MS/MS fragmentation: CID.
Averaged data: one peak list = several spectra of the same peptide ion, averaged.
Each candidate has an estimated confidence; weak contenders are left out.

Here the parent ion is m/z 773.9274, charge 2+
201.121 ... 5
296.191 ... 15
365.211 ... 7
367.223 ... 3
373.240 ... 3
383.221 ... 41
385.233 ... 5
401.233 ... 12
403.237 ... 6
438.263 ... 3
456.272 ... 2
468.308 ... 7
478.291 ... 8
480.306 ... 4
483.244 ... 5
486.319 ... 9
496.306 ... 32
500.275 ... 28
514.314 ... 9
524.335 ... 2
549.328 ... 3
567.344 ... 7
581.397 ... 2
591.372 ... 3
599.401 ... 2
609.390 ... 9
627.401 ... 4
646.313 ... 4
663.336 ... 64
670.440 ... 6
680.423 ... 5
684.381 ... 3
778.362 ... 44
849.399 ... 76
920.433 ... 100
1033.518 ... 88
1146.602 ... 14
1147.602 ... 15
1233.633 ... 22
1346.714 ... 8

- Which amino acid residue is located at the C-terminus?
  Arginine [R].

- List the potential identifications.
  SILSILAADYPVER, 0.99

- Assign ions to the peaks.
  500.275 y4, 663.336 y5, 778.362 y6, 849.399 y7, 920.433 y8, 1033.518 y9, 1146.602 y10, 1233.633 y11, 1346.714 y12, 201.121 b2, 401.233 b4, 514.314 b5, 627.401 b6, 646.313 y5-NH3, 296.191 b3-H2O, 383.221 b4-H2O, 496.306 b5-H2O, 609.390 b6-H2O, 680.423 b7-H2O, 373.240 a4, 486.319 a5, 599.401 a6, 385.233 int. SILA, 1147.602 y10 13C

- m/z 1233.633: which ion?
  m/z 1233.633 is labelled y11, which refers to the last 11 residues (SILAADYPVER), charge 1+.

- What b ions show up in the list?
  b2, b4, b5 and b6.

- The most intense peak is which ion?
  The peak at m/z 920.433 is y8: the last 8 residues (AADYPVER), charge 1+.